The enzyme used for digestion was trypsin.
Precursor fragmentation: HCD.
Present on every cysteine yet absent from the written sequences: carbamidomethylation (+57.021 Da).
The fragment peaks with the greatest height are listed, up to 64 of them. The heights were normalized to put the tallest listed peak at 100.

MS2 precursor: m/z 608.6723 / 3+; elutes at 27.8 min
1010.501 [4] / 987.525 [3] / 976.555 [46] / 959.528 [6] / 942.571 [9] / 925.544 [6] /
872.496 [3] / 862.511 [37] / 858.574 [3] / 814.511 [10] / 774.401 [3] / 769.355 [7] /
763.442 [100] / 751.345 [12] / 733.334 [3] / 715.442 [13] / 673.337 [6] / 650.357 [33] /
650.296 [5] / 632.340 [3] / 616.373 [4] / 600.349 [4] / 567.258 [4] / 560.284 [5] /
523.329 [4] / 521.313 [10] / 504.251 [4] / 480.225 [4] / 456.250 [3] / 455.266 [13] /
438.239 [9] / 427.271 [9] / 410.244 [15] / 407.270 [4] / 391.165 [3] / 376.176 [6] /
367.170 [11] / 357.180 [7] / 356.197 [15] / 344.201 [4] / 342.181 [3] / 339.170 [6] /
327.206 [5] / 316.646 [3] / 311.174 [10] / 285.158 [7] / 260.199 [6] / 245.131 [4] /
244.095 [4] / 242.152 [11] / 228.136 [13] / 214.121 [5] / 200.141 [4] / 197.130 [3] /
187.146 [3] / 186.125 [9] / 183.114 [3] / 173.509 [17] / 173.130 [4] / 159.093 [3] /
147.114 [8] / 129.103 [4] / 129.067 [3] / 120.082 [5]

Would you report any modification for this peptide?
No, there is none to report.

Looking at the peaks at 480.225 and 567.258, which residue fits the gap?
A difference of 87.033 is observed; it matches serine (S), residue mass 87.032.

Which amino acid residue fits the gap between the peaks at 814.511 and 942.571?
The spacing of 128.060 matches glutamine (Q), whose residue mass is 128.059.

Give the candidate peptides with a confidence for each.
HAGDVSTTLQVVNELLK, probability 99%

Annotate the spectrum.
y1-H2O = 129.103; y1 = 147.114; y3++ = 187.146; y2 = 260.199; b8-H2O++ = 376.176; b5 = 480.225; b6 = 567.258; y5 = 616.373; b7-H2O = 650.296; y6 = 715.442; b8-H2O = 751.345; b8 = 769.355; b15-NH3++ = 774.401; y7 = 814.511; y8-NH3 = 925.544; y8 = 942.571; b10 = 1010.501

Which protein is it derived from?
Elongation factor 3A (YEF3, P16521), residues 334 to 350.

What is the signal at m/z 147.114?
The peak at m/z 147.114 is y1: the last residue (K), charge 1+.